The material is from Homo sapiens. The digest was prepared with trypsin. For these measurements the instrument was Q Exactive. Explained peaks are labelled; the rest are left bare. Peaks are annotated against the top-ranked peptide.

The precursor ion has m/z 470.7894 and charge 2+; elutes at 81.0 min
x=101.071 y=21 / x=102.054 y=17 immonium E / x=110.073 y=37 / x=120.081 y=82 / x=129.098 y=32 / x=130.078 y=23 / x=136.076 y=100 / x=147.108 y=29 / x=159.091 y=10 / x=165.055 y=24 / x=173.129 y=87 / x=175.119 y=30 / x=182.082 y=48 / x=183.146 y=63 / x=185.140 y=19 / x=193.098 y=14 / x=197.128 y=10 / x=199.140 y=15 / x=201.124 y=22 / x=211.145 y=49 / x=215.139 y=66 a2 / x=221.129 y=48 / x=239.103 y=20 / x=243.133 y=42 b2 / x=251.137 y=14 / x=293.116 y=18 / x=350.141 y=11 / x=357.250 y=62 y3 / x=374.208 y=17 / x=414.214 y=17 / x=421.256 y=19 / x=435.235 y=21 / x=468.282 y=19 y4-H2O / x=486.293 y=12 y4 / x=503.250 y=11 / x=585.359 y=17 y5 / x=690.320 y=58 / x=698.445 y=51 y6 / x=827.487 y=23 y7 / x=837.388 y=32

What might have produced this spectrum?
LELVEPIK
Est. probability: 0.99
Other candidates: none